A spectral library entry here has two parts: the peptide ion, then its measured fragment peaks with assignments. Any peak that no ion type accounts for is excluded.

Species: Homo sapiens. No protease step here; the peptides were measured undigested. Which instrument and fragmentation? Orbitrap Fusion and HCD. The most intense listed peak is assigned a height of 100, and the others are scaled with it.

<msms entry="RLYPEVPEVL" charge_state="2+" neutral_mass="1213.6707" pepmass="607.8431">
<x>86.096 112.087 132.102 199.108 227.103 231.170 253.166 270.192 326.171 405.261 416.230 428.240 433.256 439.256 457.266 492.761 530.309 542.296 556.334 598.837 631.357 642.325 659.351 730.424 740.409 741.395 758.419 782.429 855.473 956.520 967.488 984.514 1055.587 1083.582</x>
<RelativeIntensity>4 1 7 11 35 13 3 2 16 3 2 2 9 2 42 9 1 36 1 3 14 5 47 18 1 1 100 4 1 19 1 69 3 12</RelativeIntensity>
<assignment>"imm(L/I)" "imm(R-NH3)" "y1" "int(PE-CO)" "int(PE)" "y2" "b2-NH3" "b2" "int(PEV)" "a3" "b3-NH3" "b7^2" "b3" "y4-H2O" "y4" "b8^2" "b4" "b9^2" "y5" "precursor-H2O^2" "a5" "b5-NH3" "b5" "a6" "b6-H2O" "b6-NH3" "b6" "y7" "b7" "a8" "b8-NH3" "b8" "a9" "b9"</assignment>
</msms>
Probability correct: 99%

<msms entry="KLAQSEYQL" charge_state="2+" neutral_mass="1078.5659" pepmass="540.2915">
<x>84.045 84.081 86.097 101.071 102.055 132.102 136.076 242.151 243.135 260.161 441.284 474.745 531.281 531.777 657.358 820.422 948.480</x>
<RelativeIntensity>46 42 100 33 12 35 87 16 24 10 8 36 14 34 40 36 34</RelativeIntensity>
<assignment>"imm(E-H2O)" "imm(K-NH3)" "imm(L/I)" "imm(Q)" "imm(E)" "y1" "imm(Y)" "y2-H2O" "y2-NH3" "y2" "b4" "b8^2" "precursor-H2O^2" "precursor-NH3^2" "b6" "b7" "b8"</assignment>
</msms>
Probability correct: 98%

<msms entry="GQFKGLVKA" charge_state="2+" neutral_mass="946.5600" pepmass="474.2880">
<x>84.044 84.081 86.096 120.081 169.061 186.087 201.123 218.150 299.208 333.155 398.276 487.324 518.272 615.419 631.358 702.428 713.401 730.424 762.485</x>
<RelativeIntensity>5 100 28 42 17 30 11 22 4 6 8 8 5 6 7 7 4 20 13</RelativeIntensity>
<assignment>"imm(Q-NH3)" "imm(K-NH3)" "imm(L/I)" "imm(F)" "b2-NH3" "b2" "y2-NH3" "y2" "y3-H2O" "b3" "int(KGLV)" "y5" "b5" "y6" "b6" "a7" "b7-NH3" "b7" "y7"</assignment>
</msms>
Probability correct: 99%

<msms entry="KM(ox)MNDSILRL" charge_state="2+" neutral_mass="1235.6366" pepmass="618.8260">
<x>86.096 101.107 104.053 212.139 259.110 271.177 276.138 288.203 343.179 384.259 401.288 448.150 514.372 522.780 553.279 554.779 572.250 586.827 601.404 609.819 610.315 636.247 716.430 813.448 830.474 961.513 1044.550 1108.547</x>
<RelativeIntensity>12 5 5 17 4 9 5 10 4 4 9 5 4 5 3 4 4 100 39 11 19 5 16 4 31 69 56 37</RelativeIntensity>
<assignment>"imm(L/I)" "a1" "imm(M)" "b2-CH4SO" "b2-NH3" "y2-NH3" "b2" "y2" "b3-CH4SO" "y3-NH3" "y3" "int(MNDS)" "y4" "y9-CH4SO^2" "b9^2" "y9^2" "b5-CH4SO" "precursor-CH4SO^2" "y5" "precursor-H2O^2" "precursor-NH3^2" "b5" "y6" "y7-NH3" "y7" "y8" "y9-CH4SO" "y9"</assignment>
</msms>
Probability correct: 99%